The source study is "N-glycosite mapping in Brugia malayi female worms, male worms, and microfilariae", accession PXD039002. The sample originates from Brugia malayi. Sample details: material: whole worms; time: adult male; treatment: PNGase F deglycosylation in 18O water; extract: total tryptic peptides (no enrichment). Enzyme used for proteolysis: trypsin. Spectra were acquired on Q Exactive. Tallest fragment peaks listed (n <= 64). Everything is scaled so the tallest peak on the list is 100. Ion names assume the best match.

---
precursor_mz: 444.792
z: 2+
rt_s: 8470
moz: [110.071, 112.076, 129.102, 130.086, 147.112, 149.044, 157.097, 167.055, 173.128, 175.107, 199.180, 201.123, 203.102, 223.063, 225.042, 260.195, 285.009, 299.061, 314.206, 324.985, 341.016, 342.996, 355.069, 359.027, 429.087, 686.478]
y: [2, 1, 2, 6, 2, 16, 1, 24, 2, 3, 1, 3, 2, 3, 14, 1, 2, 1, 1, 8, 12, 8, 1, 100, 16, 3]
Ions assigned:
147.112	y1 +K
260.195	y2 +L
686.478	y6
203.102	b2 +TT
129.102	y1-H2O
130.086	y1-NH3
175.107	a2
Candidates, best first:
1. TTSLLLLK: very likely, 90%
Modified residues: none; Elemental formula: C41H77N9O12; Intensity explained: 9%; Backbone bonds with an ion: 3 of 7; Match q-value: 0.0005; From protein: Dynein heavy chain, cytoplasmic (Bma-dhc-1, A0A1P6C721); Location: 106-113; Observed mass: 887.569 Da; Residues the ladder does not order: S3-L6